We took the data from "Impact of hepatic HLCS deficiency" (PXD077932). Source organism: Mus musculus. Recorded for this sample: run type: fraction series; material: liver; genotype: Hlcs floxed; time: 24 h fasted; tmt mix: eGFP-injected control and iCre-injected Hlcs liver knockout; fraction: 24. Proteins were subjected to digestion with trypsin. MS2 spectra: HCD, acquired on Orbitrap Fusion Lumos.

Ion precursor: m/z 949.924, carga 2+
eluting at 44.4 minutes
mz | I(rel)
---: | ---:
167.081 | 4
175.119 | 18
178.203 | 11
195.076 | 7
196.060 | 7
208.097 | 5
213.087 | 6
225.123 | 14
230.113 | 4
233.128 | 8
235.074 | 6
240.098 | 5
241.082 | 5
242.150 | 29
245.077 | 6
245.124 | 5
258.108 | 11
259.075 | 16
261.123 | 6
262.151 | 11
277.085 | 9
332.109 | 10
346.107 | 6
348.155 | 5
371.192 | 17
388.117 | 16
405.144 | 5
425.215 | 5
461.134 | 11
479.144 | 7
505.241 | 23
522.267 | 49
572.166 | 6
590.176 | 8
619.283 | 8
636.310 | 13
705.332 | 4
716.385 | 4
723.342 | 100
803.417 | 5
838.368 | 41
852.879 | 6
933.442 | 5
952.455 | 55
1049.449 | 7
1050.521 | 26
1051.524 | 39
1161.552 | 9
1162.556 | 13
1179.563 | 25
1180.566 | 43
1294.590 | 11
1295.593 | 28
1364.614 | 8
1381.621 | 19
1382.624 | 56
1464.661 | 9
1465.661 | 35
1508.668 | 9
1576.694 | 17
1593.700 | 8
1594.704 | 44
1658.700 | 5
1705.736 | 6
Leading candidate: IQEM(+15.99)SDEVLDSNPYSR, probability 0.99
Molecular formula: C78H123N21O32S
Theoretical neutral mass: 1897.8364 Da
Share of listed intensity explained: 54%
Backbone bonds with an ion: 13 of 15
Source protein: Ubiquitin-like modifier-activating enzyme 5 (Uba5, Q8VE47)
Protein positions: 38-53
Species: Mus musculus
Measured neutral mass: 1897.833 Da
Peaks accounted for: 175.119 [y1], 262.151 [y2], 425.215 [y3], 522.267 [y4], 636.310 [y5], 723.342 [y6], 838.368 [y7], 1050.521 [y9], 1179.563 [y10], 1294.590 [y11], 1381.621 [y12], 242.150 [b2], 371.192 [b3], 245.124 [y2-NH3], 505.241 [y4-NH3], 619.283 [y5-NH3], 705.332 [y6-H2O], 933.442 [y8-H2O], 1161.552 [y10-H2O], 1464.661 [y13-CH4SO], 1593.700 [y14-CH4SO], 225.123 [b2-NH3], 230.113 [int QE-CO], 233.128 [int PY-CO], 235.074 [int M(+15.99)S], 240.098 [int QE-H2O], 245.077 [int DE], 258.108 [int QE], 259.075 [int EM(+15.99)-H2O], 261.123 [int PY], 277.085 [int EM(+15.99)], 332.109 [int SDE], 348.155 [int PYS], 405.144 [int QEM(+15.99)], 479.144 [int EM(+15.99)SD]